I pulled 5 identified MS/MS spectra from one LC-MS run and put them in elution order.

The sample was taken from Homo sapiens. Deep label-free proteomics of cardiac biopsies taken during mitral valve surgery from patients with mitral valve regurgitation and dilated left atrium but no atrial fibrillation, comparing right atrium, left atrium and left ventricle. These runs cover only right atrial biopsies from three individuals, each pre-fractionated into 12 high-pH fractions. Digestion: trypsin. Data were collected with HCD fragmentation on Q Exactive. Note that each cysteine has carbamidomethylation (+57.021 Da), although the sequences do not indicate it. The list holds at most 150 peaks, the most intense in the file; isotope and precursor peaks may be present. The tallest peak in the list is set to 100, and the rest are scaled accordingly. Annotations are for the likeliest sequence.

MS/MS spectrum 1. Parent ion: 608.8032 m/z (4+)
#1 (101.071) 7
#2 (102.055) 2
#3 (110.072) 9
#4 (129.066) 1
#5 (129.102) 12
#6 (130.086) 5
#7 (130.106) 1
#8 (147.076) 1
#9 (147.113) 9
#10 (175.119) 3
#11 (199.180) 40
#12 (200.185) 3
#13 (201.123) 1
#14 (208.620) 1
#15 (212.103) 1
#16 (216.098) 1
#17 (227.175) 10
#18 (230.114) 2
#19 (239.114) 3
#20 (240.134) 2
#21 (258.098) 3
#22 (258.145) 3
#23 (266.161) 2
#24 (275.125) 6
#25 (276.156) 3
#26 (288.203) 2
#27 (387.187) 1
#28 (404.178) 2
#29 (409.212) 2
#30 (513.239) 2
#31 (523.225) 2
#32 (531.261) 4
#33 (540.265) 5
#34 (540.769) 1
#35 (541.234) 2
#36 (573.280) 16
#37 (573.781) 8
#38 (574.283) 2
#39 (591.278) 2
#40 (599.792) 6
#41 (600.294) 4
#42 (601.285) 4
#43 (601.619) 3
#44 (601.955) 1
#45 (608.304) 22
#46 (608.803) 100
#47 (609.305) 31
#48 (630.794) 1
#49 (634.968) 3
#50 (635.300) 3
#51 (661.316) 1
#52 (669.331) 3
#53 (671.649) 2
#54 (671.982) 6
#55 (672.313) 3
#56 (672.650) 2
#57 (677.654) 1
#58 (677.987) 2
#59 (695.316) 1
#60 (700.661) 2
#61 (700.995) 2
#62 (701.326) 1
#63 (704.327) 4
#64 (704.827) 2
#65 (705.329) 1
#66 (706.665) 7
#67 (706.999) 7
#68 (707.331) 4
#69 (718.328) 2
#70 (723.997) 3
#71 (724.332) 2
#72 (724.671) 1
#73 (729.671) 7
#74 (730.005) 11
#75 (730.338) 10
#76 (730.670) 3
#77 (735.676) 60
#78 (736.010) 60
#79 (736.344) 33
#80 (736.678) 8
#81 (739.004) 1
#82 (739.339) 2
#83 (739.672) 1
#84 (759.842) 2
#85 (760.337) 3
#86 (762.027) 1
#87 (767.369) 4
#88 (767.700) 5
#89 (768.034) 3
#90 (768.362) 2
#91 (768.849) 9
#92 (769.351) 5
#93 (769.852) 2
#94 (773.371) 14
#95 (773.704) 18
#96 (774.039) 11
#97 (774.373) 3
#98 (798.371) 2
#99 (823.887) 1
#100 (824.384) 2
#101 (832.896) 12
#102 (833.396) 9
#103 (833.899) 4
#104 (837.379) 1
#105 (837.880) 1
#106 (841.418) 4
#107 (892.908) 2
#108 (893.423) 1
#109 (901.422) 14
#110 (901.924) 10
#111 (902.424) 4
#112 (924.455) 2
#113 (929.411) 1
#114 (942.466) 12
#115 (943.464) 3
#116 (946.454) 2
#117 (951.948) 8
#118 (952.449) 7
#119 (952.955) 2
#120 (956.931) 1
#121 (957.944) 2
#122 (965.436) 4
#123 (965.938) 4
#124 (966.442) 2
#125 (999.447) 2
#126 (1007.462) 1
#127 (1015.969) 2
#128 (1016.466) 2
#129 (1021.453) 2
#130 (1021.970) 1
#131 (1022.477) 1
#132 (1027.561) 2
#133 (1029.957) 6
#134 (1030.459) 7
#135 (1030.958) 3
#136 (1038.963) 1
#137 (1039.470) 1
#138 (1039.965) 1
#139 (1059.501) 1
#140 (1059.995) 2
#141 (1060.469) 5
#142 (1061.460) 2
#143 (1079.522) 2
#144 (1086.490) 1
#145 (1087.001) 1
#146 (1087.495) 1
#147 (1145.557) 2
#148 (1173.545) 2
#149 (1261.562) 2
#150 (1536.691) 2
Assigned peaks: 101.071 = immonium Q | 102.055 = immonium E | 110.072 = immonium H | 129.102 = y1-H2O | 130.086 = y1-NH3 | 130.106 = y1-H2O isotope | 147.113 = y1 | 199.180 = a2 | 200.185 = a2 isotope | 201.123 = internal-LS | 212.103 = internal-QT-H2O | 216.098 = internal-SQ | 227.175 = b2 | 230.114 = internal-QT | 239.114 = internal-TH | 258.145 = y2-H2O | 266.161 = internal-HK | 276.156 = y2 | 387.187 = y3-NH3 | 404.178 = internal-SSQT | 409.212 = y6++ | 573.280 = y9++ | 573.781 = y9++ isotope | 574.283 = y9++ 2nd isotope | 601.285 = y14+++ | 601.619 = y14+++ isotope | 601.955 = y14+++ 2nd isotope | 630.794 = y10++ | 634.968 = y15+++ | 635.300 = y15+++ isotope | 661.316 = y5 | 677.654 = y16+++ | 677.987 = y16+++ isotope | 704.327 = y11++ | 704.827 = y11++ isotope | 705.329 = y11++ 2nd isotope | 706.665 = y17+++ | 706.999 = y17+++ isotope | 707.331 = y17+++ 2nd isotope | 735.676 = y18+++ | 736.010 = y18+++ isotope | 736.344 = y18+++ 2nd isotope | 736.678 = y18+++ 3rd isotope | 759.842 = y12-H2O++ | 760.337 = y12-NH3++ | 768.849 = y12++ | 769.351 = y12++ isotope | 769.852 = y12++ 2nd isotope | 773.371 = y19+++ | 773.704 = y19+++ isotope | 774.039 = y19+++ 2nd isotope | 774.373 = y19+++ 3rd isotope | 823.887 = y13-H2O++ | 824.384 = y13-NH3++ | 832.896 = y13++ | 833.396 = y13++ isotope | 833.899 = y13++ 2nd isotope | 892.908 = y14-NH3++ | 901.422 = y14++ | 901.924 = y14++ isotope | 902.424 = y14++ 2nd isotope | 946.454 = y7 | 951.948 = y15++ | 952.449 = y15++ isotope | 952.955 = y15++ 2nd isotope | 1007.462 = y16-NH3++ | 1015.969 = y16++ | 1016.466 = y16++ isotope | 1059.501 = y17++ | 1059.995 = y17++ isotope | 1145.557 = y9 | 1536.691 = y12
Plausible peptides:
#1 LLSSQTHKEFDAQEREQQEK isolated at M+1: very high
Mods: none
Theoretical neutral mass: 2430.1775 Da
Source protein: Isoform 6 of Titin (TTN, Q8WZ42-6)
Location: 4534-4553

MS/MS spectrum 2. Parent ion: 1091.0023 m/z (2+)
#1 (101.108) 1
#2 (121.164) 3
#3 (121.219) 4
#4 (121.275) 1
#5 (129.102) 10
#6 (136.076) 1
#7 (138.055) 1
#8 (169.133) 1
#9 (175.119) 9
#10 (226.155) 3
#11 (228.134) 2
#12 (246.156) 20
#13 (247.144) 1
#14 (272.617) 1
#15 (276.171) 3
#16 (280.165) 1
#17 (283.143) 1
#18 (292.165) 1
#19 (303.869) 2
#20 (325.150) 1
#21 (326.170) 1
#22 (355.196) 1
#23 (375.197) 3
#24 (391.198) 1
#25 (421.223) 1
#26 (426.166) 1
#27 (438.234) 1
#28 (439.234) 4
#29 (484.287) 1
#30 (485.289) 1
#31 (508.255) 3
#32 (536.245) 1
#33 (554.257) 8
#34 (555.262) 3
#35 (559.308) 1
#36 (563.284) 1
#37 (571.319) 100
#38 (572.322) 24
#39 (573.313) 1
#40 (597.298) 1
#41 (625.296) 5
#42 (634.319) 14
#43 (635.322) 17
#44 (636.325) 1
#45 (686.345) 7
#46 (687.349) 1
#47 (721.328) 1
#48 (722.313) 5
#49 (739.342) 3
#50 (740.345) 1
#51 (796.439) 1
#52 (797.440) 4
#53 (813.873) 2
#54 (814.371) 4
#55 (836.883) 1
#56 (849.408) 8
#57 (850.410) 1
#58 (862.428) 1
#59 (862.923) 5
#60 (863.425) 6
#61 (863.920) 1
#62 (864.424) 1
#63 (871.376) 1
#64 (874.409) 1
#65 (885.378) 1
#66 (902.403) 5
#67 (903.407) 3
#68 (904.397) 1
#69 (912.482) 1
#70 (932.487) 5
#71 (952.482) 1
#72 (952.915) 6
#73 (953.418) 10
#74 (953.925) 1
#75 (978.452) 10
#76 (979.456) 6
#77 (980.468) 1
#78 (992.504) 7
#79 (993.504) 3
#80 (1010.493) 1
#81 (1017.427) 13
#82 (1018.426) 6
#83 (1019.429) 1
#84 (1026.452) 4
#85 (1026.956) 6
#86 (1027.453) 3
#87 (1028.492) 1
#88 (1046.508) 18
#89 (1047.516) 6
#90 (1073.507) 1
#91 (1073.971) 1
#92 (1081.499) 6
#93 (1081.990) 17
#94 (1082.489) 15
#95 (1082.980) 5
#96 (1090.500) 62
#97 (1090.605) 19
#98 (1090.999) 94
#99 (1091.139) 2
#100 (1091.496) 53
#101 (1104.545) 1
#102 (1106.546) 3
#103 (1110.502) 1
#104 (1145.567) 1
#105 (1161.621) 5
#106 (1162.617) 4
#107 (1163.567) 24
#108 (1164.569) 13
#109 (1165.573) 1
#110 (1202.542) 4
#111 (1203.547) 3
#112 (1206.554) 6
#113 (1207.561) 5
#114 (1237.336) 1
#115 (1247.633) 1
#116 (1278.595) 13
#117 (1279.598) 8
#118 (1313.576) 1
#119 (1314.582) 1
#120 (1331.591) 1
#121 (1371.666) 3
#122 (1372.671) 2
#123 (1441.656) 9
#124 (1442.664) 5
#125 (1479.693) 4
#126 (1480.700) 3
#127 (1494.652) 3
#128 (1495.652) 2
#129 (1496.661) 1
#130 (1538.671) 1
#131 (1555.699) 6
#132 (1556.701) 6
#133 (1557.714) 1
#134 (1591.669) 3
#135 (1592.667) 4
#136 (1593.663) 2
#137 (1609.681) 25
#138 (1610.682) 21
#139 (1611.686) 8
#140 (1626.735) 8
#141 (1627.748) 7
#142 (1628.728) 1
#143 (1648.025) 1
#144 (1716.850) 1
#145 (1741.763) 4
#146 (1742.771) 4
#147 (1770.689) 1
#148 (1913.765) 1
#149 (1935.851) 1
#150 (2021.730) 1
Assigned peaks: 101.108 = a1 | 136.076 = immonium Y | 175.119 = y1 | 246.156 = y2 | 276.171 = b2 | 326.170 = internal-PVE | 375.197 = y3 | 421.223 = b3-H2O | 426.166 = internal-FYD | 439.234 = b3 | 536.245 = b4-H2O | 554.257 = b4 | 555.262 = b4 isotope | 571.319 = y5 | 572.322 = y5 isotope | 597.298 = a5 | 625.296 = b5 | 686.345 = y6 | 687.349 = y6 isotope | 721.328 = y12++ | 722.313 = b6-NH3 | 739.342 = b6 | 740.345 = b6 isotope | 813.873 = y14++ | 814.371 = y14++ isotope | 849.408 = y7 | 850.410 = y7 isotope | 874.409 = a7 | 885.378 = b7-NH3 | 902.403 = b7 | 903.407 = b7 isotope | 952.915 = y16++ | 953.418 = y16++ isotope | 953.925 = y16++ 2nd isotope | 978.452 = y8 | 979.456 = y8 isotope | 980.468 = y8 2nd isotope | 1017.427 = b8 | 1018.426 = b8 isotope | 1019.429 = b8 2nd isotope | 1026.452 = y17++ | 1026.956 = y17++ isotope | 1027.453 = y17++ 2nd isotope | 1081.499 = parent-H2O++ | 1081.990 = parent-NH3++ | 1082.489 = parent-NH3++ isotope | 1090.500 = parent++ | 1090.999 = parent++ isotope | 1091.496 = parent++ 2nd isotope | 1106.546 = y9 | 1145.567 = y10-H2O | 1163.567 = y10 | 1164.569 = y10 isotope | 1165.573 = y10 2nd isotope | 1202.542 = b10 | 1203.547 = b10 isotope | 1278.595 = y11 | 1279.598 = y11 isotope | 1313.576 = b11-H2O | 1314.582 = b11-H2O isotope | 1331.591 = b11 | 1441.656 = y12 | 1442.664 = y12 isotope | 1494.652 = b12 | 1495.652 = b12 isotope | 1496.661 = b12 2nd isotope | 1538.671 = y13-NH3 | 1555.699 = y13 | 1556.701 = y13 isotope | 1557.714 = y13 2nd isotope | 1591.669 = b13-H2O | 1592.667 = b13-H2O isotope | 1593.663 = b13-H2O 2nd isotope | 1609.681 = b13 | 1610.682 = b13 isotope | 1611.686 = b13 2nd isotope | 1626.735 = y14 | 1627.748 = y14 isotope | 1741.763 = y15 | 1742.771 = y15 isotope
Plausible peptides:
#1 KFYDANYDGKEYDPVEAR isolated at M+1: very high
Mods: none
Theoretical neutral mass: 2178.9858 Da
Source protein: Microtubule-associated protein RP/EB family member 2 (MAPRE2, Q15555)
Location: 156-173

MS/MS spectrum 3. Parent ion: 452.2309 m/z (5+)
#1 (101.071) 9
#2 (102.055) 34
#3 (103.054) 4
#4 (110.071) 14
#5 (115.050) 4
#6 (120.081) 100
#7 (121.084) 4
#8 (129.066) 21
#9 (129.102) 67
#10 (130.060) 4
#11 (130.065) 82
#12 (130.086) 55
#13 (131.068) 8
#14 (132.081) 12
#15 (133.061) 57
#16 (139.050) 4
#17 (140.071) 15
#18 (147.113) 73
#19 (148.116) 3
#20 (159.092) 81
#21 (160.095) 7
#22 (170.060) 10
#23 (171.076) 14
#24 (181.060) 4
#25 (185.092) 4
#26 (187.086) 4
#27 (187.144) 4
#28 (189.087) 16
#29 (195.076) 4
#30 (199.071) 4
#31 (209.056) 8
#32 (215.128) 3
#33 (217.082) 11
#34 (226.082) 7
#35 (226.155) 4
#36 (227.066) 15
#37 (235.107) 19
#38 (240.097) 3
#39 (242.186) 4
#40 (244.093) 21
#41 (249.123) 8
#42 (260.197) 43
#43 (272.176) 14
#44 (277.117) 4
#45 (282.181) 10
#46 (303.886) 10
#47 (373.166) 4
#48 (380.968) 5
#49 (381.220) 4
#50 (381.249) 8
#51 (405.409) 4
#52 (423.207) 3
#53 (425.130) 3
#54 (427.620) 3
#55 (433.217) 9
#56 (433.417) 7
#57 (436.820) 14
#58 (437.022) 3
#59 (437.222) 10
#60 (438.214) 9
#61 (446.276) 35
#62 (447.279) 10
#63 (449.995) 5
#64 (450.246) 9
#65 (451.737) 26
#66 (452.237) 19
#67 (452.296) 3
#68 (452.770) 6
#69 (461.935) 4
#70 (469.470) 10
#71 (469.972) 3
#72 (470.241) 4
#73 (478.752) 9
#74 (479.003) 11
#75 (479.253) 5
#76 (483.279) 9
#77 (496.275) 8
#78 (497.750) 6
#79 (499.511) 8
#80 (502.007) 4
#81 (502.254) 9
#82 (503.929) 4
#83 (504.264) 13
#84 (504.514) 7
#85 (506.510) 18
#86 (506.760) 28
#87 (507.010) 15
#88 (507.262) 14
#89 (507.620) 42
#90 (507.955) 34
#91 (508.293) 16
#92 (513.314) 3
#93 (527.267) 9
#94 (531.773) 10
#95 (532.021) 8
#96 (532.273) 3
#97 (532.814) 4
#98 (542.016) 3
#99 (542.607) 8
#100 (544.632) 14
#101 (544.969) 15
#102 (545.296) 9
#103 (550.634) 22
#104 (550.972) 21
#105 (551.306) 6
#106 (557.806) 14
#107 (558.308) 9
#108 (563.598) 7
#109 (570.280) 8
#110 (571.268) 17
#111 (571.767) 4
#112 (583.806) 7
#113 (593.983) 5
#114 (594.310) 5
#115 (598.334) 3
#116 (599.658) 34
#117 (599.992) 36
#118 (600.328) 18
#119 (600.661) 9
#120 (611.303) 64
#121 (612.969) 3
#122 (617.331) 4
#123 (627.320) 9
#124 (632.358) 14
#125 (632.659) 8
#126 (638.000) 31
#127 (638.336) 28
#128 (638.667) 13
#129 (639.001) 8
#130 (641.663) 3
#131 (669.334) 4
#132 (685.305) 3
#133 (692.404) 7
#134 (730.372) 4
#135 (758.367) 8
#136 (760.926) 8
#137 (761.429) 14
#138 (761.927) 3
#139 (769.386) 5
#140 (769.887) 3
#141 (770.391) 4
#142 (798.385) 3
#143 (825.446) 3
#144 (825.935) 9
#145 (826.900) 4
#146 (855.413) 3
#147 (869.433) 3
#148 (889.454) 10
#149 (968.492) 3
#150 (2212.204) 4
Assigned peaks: 101.071 = immonium Q | 102.055 = immonium E | 110.071 = immonium H | 120.081 = immonium F | 121.084 = immonium F isotope | 129.102 = y1-H2O | 130.086 = y1-NH3 | 147.113 = y1 | 148.116 = y1 isotope | 159.092 = immonium W | 160.095 = immonium W isotope | 215.128 = y3-NH3++ | 226.082 = b2-H2O | 227.066 = b2-NH3 | 242.186 = y2-H2O | 244.093 = b2 | 260.197 = y2 | 423.207 = internal-EHR | 446.276 = y3 | 447.279 = y3 isotope | 461.935 = y10+++ | 507.620 = y11+++ | 507.955 = y11+++ isotope | 508.293 = y11+++ 2nd isotope | 550.634 = y12+++ | 550.972 = y12+++ isotope | 551.306 = y12+++ 2nd isotope | 557.806 = y8++ | 558.308 = y8++ isotope | 570.280 = internal-FEHR | 599.658 = y13+++ | 599.992 = y13+++ isotope | 600.328 = y13+++ 2nd isotope | 600.661 = y13+++ 3rd isotope | 632.358 = y4 | 638.000 = y14+++ | 638.336 = y14+++ isotope | 638.667 = y14+++ 2nd isotope | 639.001 = y14+++ 3rd isotope | 669.334 = internal-PKEQW | 692.404 = y10++ | 760.926 = y11++ | 761.429 = y11++ isotope | 761.927 = y11++ 2nd isotope | 825.446 = y12++ | 855.413 = internal-PKEQWW | 889.454 = y6
Plausible peptides:
#1 DQTDFEHRIPKEQWWLK isolated at M+1: very high
Mods: none
Theoretical neutral mass: 2255.1124 Da
Source protein: ATP-dependent 6-phosphofructokinase, muscle type (PFKM, P08237)
Location: 728-744

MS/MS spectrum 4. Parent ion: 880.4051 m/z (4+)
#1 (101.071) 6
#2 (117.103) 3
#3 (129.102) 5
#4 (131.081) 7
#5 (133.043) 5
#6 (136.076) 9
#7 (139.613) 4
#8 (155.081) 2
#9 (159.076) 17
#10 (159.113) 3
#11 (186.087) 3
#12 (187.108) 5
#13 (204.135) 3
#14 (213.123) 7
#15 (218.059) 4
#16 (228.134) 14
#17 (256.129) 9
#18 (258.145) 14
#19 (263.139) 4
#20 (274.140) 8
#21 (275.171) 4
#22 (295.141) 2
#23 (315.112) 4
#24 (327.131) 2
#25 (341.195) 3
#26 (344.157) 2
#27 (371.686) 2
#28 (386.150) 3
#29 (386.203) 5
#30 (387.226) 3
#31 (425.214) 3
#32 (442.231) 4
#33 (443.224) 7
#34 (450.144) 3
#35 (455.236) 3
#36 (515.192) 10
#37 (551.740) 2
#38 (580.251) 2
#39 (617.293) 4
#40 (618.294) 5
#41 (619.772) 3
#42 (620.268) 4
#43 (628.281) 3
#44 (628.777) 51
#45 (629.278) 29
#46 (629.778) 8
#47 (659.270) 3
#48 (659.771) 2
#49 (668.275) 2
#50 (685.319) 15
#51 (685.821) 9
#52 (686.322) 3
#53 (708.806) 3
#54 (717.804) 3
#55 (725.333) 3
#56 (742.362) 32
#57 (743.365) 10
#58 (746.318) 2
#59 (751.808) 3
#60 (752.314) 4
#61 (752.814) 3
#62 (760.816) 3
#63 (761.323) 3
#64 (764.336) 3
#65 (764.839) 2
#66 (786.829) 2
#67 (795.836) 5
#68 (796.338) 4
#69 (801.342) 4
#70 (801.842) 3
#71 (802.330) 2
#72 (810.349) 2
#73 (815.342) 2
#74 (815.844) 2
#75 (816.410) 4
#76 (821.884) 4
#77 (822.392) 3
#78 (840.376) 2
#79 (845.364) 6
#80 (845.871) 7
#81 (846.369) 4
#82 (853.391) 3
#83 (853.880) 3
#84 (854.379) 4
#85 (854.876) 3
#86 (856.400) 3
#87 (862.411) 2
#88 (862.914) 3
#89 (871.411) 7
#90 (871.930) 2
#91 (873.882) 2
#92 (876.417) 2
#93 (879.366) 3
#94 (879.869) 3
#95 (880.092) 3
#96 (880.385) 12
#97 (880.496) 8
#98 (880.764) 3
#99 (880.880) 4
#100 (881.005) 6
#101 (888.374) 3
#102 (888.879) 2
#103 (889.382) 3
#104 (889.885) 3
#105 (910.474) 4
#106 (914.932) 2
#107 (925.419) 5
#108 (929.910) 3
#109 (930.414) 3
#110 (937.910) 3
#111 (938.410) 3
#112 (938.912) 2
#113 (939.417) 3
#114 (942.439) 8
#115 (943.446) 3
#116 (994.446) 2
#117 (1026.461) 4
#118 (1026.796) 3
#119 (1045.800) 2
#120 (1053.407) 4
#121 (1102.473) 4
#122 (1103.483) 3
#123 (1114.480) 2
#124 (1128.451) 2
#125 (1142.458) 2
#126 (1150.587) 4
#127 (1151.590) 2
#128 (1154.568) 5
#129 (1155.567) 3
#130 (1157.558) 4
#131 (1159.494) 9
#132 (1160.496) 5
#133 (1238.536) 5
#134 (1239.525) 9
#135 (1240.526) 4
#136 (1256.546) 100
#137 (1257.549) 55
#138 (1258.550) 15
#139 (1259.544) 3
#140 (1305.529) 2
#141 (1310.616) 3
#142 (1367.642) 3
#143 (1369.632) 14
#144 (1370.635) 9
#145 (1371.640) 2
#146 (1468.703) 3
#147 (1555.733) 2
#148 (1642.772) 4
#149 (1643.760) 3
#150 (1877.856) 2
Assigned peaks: 101.071 = immonium Q | 129.102 = y1-H2O | 131.081 = a2 | 133.043 = immonium C(cam) | 136.076 = immonium Y | 155.081 = internal-GP | 159.076 = b2 | 186.087 = internal-QG | 187.108 = y2-NH3 | 204.135 = y2 | 218.059 = internal-CG | 228.134 = internal-VQ | 256.129 = internal-SVS-H2O | 258.145 = b3 | 274.140 = internal-SVS | 315.112 = internal-PGC | 341.195 = y3 | 371.686 = y6++ | 386.150 = internal-PGCA | 386.203 = b4 | 387.226 = internal-SSVL | 425.214 = b5-H2O | 443.224 = b5 | 455.236 = y4 | 515.192 = internal-PGCAE | 551.740 = y9++ | 580.251 = y10++ | 619.772 = y11-H2O++ | 620.268 = y11-NH3++ | 628.281 = y5-NH3 | 628.777 = y11++ | 629.278 = y11++ isotope | 629.778 = y11++ 2nd isotope | 685.319 = y12++ | 685.821 = y12++ isotope | 686.322 = y12++ 2nd isotope | 725.333 = y6-NH3 | 742.362 = y6 | 743.365 = y6 isotope | 764.336 = b14++ | 764.839 = b14++ isotope | 821.884 = y15++ | 822.392 = y15++ isotope | 853.391 = y7-H2O | 854.379 = y7-NH3 | 862.411 = y16-H2O++ | 862.914 = y16-NH3++ | 871.411 = y7 | 889.382 = b16++ | 889.885 = b16++ isotope | 914.932 = y17++ | 925.419 = y8-NH3 | 929.910 = b17-H2O++ | 930.414 = b17-H2O++ isotope | 942.439 = y8 | 943.446 = y8 isotope | 1102.473 = y9 | 1103.483 = y9 isotope | 1142.458 = y10-NH3 | 1150.587 = b11 | 1151.590 = b11 isotope | 1159.494 = y10 | 1160.496 = y10 isotope | 1238.536 = y11-H2O | 1239.525 = y11-NH3 | 1240.526 = y11-NH3 isotope | 1256.546 = y11 | 1257.549 = y11 isotope | 1258.550 = y11 2nd isotope | 1259.544 = y11 3rd isotope | 1310.616 = b12 | 1367.642 = b13 | 1369.632 = y12 | 1370.635 = y12 isotope | 1371.640 = y12 2nd isotope | 1468.703 = y13 | 1555.733 = y14 | 1642.772 = y15
Plausible peptides:
#1 SAVQGPPERDLCGCYSVSSVLPGCAEPW[+3.9949]NHGK: high
Mods: oxidation to kynurenine on W28
Theoretical neutral mass: 3517.5813 Da
Source protein: Immunoglobulin heavy constant alpha 1 (IGHA1, P01876)
Location: 169-200

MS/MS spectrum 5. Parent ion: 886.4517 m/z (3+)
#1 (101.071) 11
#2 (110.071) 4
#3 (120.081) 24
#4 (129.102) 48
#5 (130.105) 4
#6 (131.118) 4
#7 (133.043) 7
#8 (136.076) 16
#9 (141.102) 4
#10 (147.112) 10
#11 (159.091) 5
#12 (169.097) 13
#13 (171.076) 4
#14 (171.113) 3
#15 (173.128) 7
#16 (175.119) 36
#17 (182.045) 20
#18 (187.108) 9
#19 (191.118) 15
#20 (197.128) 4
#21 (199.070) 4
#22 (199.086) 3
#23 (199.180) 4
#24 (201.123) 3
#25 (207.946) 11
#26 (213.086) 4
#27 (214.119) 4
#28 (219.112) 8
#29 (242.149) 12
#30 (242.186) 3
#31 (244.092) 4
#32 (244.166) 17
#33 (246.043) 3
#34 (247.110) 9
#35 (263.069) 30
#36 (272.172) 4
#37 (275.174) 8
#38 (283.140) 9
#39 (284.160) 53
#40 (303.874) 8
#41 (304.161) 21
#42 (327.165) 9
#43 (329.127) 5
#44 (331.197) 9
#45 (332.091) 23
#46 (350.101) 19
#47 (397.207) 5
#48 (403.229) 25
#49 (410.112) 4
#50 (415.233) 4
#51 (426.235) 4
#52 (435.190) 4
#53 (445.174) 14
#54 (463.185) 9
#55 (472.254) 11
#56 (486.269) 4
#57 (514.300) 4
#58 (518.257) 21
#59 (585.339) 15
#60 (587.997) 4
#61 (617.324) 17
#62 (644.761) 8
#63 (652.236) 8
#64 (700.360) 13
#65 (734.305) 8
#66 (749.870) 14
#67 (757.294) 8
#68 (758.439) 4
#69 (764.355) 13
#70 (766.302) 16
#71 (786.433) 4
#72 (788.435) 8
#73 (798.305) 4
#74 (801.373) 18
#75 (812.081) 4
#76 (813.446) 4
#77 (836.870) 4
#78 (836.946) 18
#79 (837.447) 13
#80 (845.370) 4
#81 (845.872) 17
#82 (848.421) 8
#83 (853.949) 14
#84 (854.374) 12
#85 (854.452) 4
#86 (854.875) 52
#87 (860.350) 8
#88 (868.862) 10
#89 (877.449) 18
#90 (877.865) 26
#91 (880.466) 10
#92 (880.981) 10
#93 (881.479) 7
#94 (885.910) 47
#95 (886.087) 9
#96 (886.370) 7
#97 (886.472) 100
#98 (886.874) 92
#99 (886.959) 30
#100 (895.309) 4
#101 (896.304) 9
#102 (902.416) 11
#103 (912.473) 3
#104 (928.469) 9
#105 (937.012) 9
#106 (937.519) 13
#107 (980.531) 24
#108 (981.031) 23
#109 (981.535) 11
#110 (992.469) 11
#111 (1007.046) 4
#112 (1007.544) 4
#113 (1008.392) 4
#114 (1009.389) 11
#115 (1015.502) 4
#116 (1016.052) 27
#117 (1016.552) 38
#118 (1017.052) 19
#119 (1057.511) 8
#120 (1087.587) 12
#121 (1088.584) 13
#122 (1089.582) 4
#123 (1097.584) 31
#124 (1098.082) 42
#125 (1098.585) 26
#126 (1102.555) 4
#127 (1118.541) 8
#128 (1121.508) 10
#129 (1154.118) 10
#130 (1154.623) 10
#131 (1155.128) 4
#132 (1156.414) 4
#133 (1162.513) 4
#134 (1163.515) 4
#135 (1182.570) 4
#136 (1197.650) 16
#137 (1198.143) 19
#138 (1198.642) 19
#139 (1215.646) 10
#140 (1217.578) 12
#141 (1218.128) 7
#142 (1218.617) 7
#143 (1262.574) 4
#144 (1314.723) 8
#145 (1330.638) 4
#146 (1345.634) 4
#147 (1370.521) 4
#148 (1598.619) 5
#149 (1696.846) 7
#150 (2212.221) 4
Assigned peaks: 101.071 = immonium Q | 129.102 = y1-H2O | 130.105 = y1-H2O isotope | 136.076 = immonium Y | 147.112 = y1 | 199.070 = b2-CH4SO | 244.166 = y2 | 263.069 = b2 | 331.197 = y3 | 332.091 = b3-H2O | 350.101 = b3 | 435.190 = a4 | 445.174 = b4-H2O | 463.185 = b4 | 758.439 = y7 | 766.302 = b7-H2O | 786.433 = y14++ | 880.466 = y16++ | 937.012 = y17++ | 937.519 = y17++ isotope | 980.531 = y18++ | 981.031 = y18++ isotope | 981.535 = y18++ 2nd isotope | 1007.046 = y19-H2O++ | 1007.544 = y19-H2O++ isotope | 1016.052 = y19++ | 1016.552 = y19++ isotope | 1017.052 = y19++ 2nd isotope | 1087.587 = y10 | 1088.584 = y20-H2O++ | 1097.584 = y20++ | 1098.082 = y20++ isotope | 1098.585 = y20++ 2nd isotope | 1154.118 = y21++ | 1154.623 = y21++ isotope | 1155.128 = y21++ 2nd isotope | 1197.650 = y22++ | 1198.143 = y22++ isotope | 1198.642 = y22++ 2nd isotope | 1215.646 = y11 | 1314.723 = y12
Plausible peptides:
#1 DM[+15.9949]SLYASLTSEKVQSLEGEKLSPK isolated at M+1: very high
Mods: oxidation on M2
Theoretical neutral mass: 2655.3313 Da
Source protein: Microtubule-associated protein 1B (MAP1B, P46821)
Location: 1758-1781